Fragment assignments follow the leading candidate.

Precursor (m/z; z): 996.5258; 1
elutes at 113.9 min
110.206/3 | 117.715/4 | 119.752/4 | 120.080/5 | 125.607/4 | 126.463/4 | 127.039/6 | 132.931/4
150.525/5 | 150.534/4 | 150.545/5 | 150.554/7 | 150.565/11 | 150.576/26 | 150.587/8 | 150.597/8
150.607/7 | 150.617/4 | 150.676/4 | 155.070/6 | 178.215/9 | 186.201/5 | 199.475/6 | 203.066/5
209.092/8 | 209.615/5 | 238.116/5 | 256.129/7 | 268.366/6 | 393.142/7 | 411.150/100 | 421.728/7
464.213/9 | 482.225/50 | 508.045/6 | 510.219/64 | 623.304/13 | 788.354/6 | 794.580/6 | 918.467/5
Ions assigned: {"411.150": "b4", "510.219": "b5", "482.225": "a5", "623.304": "b6", "209.092": "b2", "393.142": "b4-H2O", "203.066": "int. SD"}
Peptide: [Gln->pyro-Glu]-QPSDVLELL, high, 99%
PTMs: cyclisation to pyroglutamate on the N-terminus
Precursor mass error: +1.0 ppm
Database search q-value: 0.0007
Protein: Osteoclast-associated immunoglobulin-like receptor (OSCAR, Q8IYS5)
Protein positions: 114-122
Organism: Homo sapiens
Observed mass: 995.519 Da

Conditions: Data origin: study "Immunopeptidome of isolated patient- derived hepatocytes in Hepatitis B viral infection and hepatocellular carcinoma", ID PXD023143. The sample material stems from Homo sapiens. Experimental condition: extract: HLA-I bound peptides (immunoprecipitation). Protease: none. Instrument: Orbitrap Fusion Lumos, HCD.